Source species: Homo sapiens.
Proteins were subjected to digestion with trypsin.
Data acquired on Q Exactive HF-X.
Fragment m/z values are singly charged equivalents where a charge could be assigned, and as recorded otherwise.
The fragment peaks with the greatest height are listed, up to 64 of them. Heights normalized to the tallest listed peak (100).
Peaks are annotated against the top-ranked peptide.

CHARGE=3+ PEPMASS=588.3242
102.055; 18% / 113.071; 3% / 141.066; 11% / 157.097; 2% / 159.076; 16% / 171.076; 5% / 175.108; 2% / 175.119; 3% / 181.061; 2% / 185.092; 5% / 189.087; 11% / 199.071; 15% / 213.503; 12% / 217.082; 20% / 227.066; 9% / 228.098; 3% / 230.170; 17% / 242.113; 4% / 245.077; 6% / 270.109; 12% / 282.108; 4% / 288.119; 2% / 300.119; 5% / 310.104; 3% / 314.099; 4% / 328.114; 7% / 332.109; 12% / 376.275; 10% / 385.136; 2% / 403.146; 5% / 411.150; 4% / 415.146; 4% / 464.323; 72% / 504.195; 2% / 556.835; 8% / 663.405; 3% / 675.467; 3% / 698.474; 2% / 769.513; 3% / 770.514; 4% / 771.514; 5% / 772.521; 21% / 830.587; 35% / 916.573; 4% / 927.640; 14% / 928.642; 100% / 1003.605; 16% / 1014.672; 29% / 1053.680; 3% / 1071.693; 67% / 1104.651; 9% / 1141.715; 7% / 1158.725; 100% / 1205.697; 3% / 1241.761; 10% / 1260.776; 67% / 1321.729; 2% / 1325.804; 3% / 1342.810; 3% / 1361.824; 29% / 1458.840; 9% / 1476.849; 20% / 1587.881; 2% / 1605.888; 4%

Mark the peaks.
376.275	y1 +K(tmt)
830.587	y3 +PK(tmt)
927.640	y4 +P
464.323	y4^2
1014.672	y5 +S
1071.693	y6 +G
1158.725	y7 +S
159.076	b2 +AS
288.119	b3 +E
403.146	b4 +D
504.195	b5 +T
1053.680	y6-18
1241.761	y8-18
1342.810	y9-18
141.066	b2-18
270.109	b3-18
385.136	b4-18
157.097	int(SP-28)
171.076	int(TS-18)
185.092	int(SP)
189.087	int(TS)
199.071	int(SE-18)
217.082	int(SE)
227.066	int(ED-18)
242.113	int(GSP)
245.077	int(ED)
314.099	int(SED-18)
332.109	int(SED)
102.055	immonium E
230.170	cleaved tag

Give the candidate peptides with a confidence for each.
ASEDTTSGSPPK(tmt)K(tmt)
Confidence: very high

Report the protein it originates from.
Apoptosis inhibitor 5 (API5, Q9BZZ5), residues 456 to 468.

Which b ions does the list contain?
b2, b3, b4 and b5.

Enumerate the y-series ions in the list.
y1, y3, y4, y5, y6 and y7.